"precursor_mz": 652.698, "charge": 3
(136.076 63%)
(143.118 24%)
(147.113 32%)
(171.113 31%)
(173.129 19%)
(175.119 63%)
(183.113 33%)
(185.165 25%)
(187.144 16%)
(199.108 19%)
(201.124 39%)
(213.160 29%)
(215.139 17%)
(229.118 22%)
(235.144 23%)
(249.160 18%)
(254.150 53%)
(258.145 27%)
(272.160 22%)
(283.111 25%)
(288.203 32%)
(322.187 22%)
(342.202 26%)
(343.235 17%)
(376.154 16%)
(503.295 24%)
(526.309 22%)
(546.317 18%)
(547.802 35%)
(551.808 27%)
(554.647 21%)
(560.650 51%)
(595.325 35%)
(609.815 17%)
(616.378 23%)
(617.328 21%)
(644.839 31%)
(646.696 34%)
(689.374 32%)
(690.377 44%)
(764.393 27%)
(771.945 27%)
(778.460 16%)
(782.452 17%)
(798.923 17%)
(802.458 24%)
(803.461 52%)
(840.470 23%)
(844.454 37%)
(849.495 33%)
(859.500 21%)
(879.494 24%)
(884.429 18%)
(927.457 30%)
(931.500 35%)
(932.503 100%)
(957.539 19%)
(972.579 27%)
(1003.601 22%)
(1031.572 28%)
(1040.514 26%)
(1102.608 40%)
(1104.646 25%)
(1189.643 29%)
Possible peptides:
  LYHTVQELGGLKEVIEK (confidence 0.70)
Measured neutral mass: 1955.072 Da
Identified fragments: 136.076 is imm Y, 560.650 is y(15)³⁺, 646.696 is parent-H2O³⁺, 147.113 is y(1), 972.579 is y(9), 771.945 is y(14)²⁺, 258.145 is y(2)-H2O, 840.470 is y(15)²⁺, 249.160 is a(2)

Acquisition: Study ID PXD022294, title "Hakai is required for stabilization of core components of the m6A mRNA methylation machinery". The sample analysed here came from Drosophila melanogaster. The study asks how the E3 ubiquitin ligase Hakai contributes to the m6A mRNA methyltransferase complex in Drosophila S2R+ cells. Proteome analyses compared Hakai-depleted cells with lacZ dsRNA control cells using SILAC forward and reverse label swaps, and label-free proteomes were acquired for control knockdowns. Cleavage enzyme: trypsin. Mass spectrometer: Q Exactive Plus. Fragmentation method: HCD.